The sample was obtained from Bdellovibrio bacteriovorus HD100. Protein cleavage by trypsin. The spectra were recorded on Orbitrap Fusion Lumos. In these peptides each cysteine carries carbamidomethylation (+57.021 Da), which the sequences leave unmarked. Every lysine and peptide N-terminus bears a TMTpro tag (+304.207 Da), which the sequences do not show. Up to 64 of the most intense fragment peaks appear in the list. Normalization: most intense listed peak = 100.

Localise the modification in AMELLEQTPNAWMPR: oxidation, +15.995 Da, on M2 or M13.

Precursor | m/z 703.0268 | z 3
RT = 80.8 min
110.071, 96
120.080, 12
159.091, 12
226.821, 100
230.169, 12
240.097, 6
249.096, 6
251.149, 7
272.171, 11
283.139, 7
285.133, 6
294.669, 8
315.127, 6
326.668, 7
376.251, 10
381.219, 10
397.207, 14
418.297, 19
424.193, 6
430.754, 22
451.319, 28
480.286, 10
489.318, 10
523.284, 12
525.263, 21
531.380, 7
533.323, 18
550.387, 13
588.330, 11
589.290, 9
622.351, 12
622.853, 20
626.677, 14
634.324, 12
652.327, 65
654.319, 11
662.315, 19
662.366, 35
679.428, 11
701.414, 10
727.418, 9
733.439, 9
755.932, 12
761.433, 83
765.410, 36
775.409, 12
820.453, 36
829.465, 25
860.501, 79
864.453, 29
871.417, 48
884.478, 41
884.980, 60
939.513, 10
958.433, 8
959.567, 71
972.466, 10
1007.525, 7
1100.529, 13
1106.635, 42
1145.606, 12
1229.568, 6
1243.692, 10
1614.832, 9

Modification at M2 explains b3 at 652.327, b4 at 765.410 and y7 at 871.417; modification at M13 does not. So it is M2: AM(+15.99)ELLEQTPNAWMPR.

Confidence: near certain
Assignments: 159.091 is Imm-W, 272.171 is y2, 283.139 is internal PNA, 376.251 is b1, 523.284 is b2, 588.330 is b3-CH4SO, 589.290 is y4, 634.324 is b3-H2O, 652.327 is b3, 701.414 is b4-CH4SO, 765.410 is b4, 871.417 is y7, 972.466 is y8, 1007.525 is b6, 1100.529 is y9, 1229.568 is y10